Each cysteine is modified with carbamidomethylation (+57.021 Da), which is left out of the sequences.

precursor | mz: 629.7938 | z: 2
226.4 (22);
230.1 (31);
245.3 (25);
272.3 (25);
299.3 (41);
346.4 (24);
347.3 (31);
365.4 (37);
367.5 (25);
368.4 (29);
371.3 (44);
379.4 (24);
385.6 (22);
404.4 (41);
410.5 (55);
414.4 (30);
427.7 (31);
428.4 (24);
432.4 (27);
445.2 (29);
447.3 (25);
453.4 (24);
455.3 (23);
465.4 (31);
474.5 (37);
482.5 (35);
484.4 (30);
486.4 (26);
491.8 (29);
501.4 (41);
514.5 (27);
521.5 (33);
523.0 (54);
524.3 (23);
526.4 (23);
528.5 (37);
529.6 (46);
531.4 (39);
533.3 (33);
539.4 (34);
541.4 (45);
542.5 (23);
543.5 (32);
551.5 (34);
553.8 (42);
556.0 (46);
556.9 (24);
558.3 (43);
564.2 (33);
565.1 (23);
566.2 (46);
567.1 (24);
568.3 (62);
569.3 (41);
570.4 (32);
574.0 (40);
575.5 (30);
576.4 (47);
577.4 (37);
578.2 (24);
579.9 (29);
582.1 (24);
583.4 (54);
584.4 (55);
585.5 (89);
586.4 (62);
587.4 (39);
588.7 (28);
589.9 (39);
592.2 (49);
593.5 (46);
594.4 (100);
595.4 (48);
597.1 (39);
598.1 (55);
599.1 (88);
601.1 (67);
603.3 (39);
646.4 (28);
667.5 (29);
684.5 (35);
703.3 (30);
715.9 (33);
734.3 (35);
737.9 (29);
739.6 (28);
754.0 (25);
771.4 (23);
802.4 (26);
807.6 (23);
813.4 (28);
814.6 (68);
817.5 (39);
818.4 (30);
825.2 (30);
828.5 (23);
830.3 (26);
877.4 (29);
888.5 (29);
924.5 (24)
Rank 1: NDSQFQEWAK[+6.0201] (0.40)
Neutral mass: 1257.573 Da
Fragment matches:
230.1  b2
299.3  b3-H2O
410.5  y3
445.2  b4
539.4  y4
575.5  b5-NH3
667.5  y5
814.6  y6

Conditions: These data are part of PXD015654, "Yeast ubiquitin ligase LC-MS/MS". Species: Saccharomyces cerevisiae. The sample: material: cells; medium: synthetic complete medium (SILAC light/heavy); time: early logarithmic phase. Digest: trypsin. Peptides were fragmented with CID and the spectra were recorded on LTQ Orbitrap Velos. Low-resolution MS/MS; allow 0.5 m/z on fragment masses.